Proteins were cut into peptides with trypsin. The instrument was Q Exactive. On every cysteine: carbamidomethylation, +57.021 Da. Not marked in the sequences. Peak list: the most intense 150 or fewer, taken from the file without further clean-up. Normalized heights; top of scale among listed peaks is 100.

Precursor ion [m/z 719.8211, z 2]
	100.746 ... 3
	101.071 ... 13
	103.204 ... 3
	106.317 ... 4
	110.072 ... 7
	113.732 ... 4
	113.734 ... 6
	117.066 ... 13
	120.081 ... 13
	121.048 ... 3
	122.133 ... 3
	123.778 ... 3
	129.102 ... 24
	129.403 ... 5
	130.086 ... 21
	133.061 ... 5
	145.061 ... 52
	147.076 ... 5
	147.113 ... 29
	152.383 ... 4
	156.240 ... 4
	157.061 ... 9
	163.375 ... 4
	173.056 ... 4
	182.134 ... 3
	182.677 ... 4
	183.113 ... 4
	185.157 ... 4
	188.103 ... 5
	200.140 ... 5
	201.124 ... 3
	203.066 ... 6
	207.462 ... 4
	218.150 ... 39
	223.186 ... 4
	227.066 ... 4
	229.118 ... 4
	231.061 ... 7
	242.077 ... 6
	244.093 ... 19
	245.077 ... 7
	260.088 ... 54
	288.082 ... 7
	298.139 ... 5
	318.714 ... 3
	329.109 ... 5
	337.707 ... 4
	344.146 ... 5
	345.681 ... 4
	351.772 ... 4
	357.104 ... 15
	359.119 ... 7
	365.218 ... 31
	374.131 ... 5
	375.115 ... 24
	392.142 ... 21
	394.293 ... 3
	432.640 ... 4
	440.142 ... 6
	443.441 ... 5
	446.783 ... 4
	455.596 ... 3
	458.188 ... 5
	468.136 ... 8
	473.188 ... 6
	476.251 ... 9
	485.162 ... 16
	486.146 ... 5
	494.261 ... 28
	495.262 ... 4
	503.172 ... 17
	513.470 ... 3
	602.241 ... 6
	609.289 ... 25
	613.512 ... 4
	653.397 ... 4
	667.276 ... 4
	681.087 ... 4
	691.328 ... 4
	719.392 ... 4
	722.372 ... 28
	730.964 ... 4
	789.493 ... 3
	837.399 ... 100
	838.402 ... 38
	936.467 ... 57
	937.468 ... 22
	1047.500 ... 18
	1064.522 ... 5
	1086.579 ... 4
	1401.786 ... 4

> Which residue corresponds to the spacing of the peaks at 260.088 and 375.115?
The separation is 115.027, consistent with aspartate (D) at residue mass 115.027.

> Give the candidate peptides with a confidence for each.
SGDDQVDLDEFAK
Posterior probability: 0.99

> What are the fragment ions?
y(1)+ = 147.11; y(2)+ = 218.15; y(3)+ = 365.22; y(4)+ = 494.26; y(5)+ = 609.29; y(6)+ = 722.37; y(7)+ = 837.40; y(8)+ = 936.47; y(9)+ = 1064.52; b(2)+ = 145.06; b(3)+ = 260.09; b(4)+ = 375.12; b(5)+ = 503.17; b(6)+ = 602.24; y(1)-H2O+ = 129.10; y(1)-NH3+ = 130.09; y(2)-H2O+ = 200.14; y(2)-NH3+ = 201.12; y(4)-H2O+ = 476.25; y(9)-NH3+ = 1047.50; b(3)-H2O+ = 242.08; b(4)-H2O+ = 357.10; b(5)-H2O+ = 485.16; b(5)-NH3+ = 486.15; a(2)+ = 117.07; int. GD = 173.06; int. DD-CO = 203.07; int. DE-H2O = 227.07; int. DL = 229.12; int. DD = 231.06; int. DQ = 244.09; int. DE = 245.08; int. GDD = 288.08; int. DLD = 344.15; int. DDQ = 359.12; int. DEF = 392.14; int. DDQV = 458.19; int. DLDE = 473.19; imm. Q = 101.07; imm. F = 120.08; y(4)+ isotope = 495.26; y(7)+ isotope = 838.40; y(8)+ isotope = 937.47

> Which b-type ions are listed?
b2, b3, b4, b5 and b6.